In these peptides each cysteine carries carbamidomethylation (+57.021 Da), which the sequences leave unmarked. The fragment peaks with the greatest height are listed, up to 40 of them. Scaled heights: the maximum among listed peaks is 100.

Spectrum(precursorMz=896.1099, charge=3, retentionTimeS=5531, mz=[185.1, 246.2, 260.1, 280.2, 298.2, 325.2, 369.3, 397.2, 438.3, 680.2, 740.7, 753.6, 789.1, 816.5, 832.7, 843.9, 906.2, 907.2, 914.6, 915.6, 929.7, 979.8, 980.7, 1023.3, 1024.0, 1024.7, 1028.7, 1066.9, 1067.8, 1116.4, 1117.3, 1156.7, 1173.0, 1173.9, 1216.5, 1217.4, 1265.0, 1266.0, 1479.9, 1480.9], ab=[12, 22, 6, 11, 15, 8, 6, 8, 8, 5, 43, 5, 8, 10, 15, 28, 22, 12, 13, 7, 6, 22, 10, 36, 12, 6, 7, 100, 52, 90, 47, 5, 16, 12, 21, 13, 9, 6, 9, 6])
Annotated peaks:
| m/z | ion |
|---|---|
| 246.2 | y2+ +AR |
| 680.2 | y13++ |
| 753.6 | y14++ +F |
| 789.1 | y15++ +A |
| 832.7 | y16++ +S |
| 906.2 | y17++ +F |
| 979.8 | y18++ +F |
| 1066.9 | y20++ +SS |
| 1116.4 | y21++ +V |
| 1173.0 | y22++ +I |
| 1216.5 | y23++ +S |
| 1265.0 | y24++ +P |
| 843.9 | y24+++ |
| 325.2 | b4-H2O+ |
| 438.3 | b5-H2O+ |
| 1023.3 | y19++ or b10+ |
ID: ASPSIVSSFFSAFSERPATATSPDAR
Reliability: probable, 90%
Mass error: +1.6 ppm | Explained intensity: 55% | Protein match: Serine/threonine-protein phosphatase (TGME49_269460, S8G9D7)

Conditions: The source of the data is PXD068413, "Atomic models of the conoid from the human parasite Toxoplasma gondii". Species sampled: Toxoplasma gondii. Digestion protease: trypsin. Run on Orbitrap Eclipse. Low-resolution MS/MS; allow 0.5 m/z on fragment masses.